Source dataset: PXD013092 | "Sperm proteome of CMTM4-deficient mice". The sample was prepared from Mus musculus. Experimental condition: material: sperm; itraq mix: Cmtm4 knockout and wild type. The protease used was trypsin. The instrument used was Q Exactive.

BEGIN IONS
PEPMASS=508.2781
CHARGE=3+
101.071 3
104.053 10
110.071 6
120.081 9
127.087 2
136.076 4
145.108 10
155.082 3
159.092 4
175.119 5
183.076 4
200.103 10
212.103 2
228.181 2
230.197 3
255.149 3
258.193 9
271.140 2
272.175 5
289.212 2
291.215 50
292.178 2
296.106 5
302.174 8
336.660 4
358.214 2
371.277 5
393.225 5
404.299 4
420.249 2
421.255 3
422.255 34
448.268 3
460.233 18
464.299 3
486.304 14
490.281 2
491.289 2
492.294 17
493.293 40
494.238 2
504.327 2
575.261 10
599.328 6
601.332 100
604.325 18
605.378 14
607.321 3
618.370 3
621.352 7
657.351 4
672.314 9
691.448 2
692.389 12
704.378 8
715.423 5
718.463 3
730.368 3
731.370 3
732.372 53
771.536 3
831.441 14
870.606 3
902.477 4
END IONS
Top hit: [iTRAQ4plex]-LIDDMVAQAMK[iTRAQ4plex]
Estimated probability: 99%
Modified residues: an iTRAQ 4-plex tag on the N-terminus and an iTRAQ 4-plex tag on K11
Calculated monoisotopic mass: 1521.8139 Da
Precursor error: -0.9 ppm
Backbone bonds with an ion: 10 of 10
From protein: Isocitrate dehydrogenase [NADP] cytoplasmic (Idh1, O88844)
Protein's organism: Mus musculus
Measured neutral mass: 1521.812 Da
Order taken from the database: none
Fragment assignments:
291.215	y1
422.255	y2
493.293	y3
621.352	y4
692.389	y5
258.193	b1
371.277	b2
486.304	b3
601.332	b4
732.372	b5
831.441	b6
902.477	b7
604.325	y4-NH3
230.197	a1
704.378	a5
200.103	int. AQ
271.140	int. AQA
101.071	imm(Q)
104.053	imm(M)
145.108	whole tag